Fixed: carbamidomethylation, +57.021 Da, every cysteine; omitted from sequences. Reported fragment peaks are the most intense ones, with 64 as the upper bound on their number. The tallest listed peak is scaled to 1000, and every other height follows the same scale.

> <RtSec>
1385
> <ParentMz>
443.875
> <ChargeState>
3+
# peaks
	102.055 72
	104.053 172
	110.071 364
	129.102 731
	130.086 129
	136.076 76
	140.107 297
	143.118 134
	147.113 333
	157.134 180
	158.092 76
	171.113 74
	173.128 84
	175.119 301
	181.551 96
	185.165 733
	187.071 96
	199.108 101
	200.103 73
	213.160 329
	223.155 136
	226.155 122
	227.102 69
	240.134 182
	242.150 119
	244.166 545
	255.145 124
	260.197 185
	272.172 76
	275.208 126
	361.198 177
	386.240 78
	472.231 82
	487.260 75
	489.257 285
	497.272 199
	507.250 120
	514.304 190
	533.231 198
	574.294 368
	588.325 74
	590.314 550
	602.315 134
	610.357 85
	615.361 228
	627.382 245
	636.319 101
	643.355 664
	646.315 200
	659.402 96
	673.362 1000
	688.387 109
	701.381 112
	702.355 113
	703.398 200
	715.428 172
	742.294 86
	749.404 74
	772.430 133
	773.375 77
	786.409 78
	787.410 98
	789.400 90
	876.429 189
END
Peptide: MGQHSSNVQWR (almost certain, 99%)
Elemental formula: C55H84N20O17S; Intensity explained: 16%; Species: Homo sapiens; Observed mass: 1328.603 Da
Interpreted peaks: 110.071 = immonium H | 175.119 = y1 | 489.257 = y3 | 876.429 = y7 | 361.198 = y2 | 104.053 = immonium M | 507.250 = y8^2+ | 789.400 = y6 | 742.294 = b7 | 472.231 = y3-NH3 | 158.092 = y1-NH3 | 588.325 = y4

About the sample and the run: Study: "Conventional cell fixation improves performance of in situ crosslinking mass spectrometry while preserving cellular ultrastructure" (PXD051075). The study covers Escherichia coli and Homo sapiens. Conditions of this sample: strain: A549; material: cells; treatment: 4% formaldehyde fixation; dose: 1 mM labeling reagent; time: 30 min labeling; medium: Ham's F-12K with 10% FBS. enzyme=trypsin. Acquisition details: instrument Orbitrap Eclipse, fragmentation HCD.